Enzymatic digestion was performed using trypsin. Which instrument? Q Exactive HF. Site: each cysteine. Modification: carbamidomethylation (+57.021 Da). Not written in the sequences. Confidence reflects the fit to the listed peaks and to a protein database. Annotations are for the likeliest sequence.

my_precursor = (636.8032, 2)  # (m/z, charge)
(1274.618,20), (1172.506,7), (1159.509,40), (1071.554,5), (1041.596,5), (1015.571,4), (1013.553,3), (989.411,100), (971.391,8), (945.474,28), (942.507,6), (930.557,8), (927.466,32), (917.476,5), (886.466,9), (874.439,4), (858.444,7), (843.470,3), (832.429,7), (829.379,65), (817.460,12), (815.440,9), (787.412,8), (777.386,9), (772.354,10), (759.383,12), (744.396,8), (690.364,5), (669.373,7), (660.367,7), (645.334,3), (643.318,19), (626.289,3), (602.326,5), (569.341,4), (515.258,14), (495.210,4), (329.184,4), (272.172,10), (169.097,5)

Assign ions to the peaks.
y(2) at 272.172, y(5) at 515.258, y(6) at 643.318, y(7) at 772.354, y(8) at 829.379, y(9) at 989.411, y(9)++ at 495.210, y(11) at 1159.509, y(6)-NH3 at 626.289, y(9)-H2O at 971.391

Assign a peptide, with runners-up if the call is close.
IGICGEQGGEPR, probability 99%
Probably co-isolated: APPPPAAAGGASPAAA (2+), giving b(2) at 169.097, y(4) at 329.184, b(7) at 602.326, b(10) at 787.412, b(11) at 858.444, b(12) at 945.474